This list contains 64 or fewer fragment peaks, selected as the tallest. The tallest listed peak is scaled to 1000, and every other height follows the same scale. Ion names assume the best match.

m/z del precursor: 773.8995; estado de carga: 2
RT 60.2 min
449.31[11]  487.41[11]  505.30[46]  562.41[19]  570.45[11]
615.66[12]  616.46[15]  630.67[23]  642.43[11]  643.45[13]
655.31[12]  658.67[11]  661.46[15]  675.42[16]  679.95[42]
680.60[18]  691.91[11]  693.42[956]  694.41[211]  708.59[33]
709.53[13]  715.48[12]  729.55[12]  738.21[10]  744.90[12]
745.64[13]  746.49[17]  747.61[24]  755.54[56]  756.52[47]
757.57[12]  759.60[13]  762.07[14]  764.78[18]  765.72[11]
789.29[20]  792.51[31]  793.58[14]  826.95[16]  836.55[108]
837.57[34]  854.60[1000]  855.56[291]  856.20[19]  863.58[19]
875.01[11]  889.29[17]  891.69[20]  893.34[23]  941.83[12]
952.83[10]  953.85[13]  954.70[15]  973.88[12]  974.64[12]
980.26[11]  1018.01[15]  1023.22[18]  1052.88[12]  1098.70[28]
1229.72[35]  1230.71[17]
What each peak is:
  679.95 b11 2+
  693.42 y6
  694.41 y6 13C
  708.59 b12 2+
  755.54 b6
  792.51 y7
  793.58 y7 13C
  836.55 b7-H2O
  854.60 b7
  855.56 b7 13C
  1098.70 b9
  1229.72 b10
  1230.71 b10 13C
Peptide matches:
1. ELRDQLVPFMEGL, near certain
Modified residues: none
Chemical formula: C69H111N17O21S
Mass error: -1.1 ppm
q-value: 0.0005
Termini: one end was not made by the enzyme

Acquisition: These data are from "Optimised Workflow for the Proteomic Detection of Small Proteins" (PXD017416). The biological source of the sample is Bacillus subtilis subsp. subtilis str. 168. The sample: strain: 168 trp+; material: cells (intracellular proteins); extract: Lys-C digest; method: LTQ Orbitrap Elite, CID. Fragmentation was carried out by CID. The fragment scans are low resolution (about ±0.5 m/z).